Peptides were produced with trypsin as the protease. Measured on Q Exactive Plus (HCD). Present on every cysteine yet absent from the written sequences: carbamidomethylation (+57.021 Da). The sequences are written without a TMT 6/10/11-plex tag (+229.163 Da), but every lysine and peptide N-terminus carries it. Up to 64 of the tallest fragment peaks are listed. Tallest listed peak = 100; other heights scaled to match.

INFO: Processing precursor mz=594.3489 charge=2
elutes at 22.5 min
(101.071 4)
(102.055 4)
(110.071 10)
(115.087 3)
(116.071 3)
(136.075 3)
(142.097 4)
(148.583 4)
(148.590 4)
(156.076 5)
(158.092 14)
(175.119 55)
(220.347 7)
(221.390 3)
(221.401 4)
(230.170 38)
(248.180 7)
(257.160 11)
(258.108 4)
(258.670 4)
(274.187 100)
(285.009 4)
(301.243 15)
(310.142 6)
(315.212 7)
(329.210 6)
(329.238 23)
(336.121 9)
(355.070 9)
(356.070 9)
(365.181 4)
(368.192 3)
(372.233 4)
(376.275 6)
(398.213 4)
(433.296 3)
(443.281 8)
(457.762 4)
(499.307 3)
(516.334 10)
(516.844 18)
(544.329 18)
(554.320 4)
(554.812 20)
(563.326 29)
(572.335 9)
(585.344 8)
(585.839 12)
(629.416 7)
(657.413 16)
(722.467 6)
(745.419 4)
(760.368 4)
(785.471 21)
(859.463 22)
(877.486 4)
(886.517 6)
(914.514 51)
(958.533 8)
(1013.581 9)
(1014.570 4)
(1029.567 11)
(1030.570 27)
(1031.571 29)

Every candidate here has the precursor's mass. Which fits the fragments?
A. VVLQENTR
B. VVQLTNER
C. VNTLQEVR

Chosen: C (VNTLQEVR).

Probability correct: 0.90
What each peak is: 175.119 -> y1, 274.187 -> y2, 745.419 -> y6, 859.463 -> y7, 329.238 -> b1, 443.281 -> b2, 544.329 -> b3, 657.413 -> b4, 785.471 -> b5, 914.514 -> b6, 1013.581 -> b7, 158.092 -> y1-NH3, 257.160 -> y2-NH3, 301.243 -> a1, 516.334 -> a3, 629.416 -> a4, 886.517 -> a6, 585.344 -> prec-H2O 2+, 585.839 -> prec-NH3 2+, 258.108 -> int QE, 101.071 -> immonium Q, 102.055 -> immonium E, 230.170 -> whole tag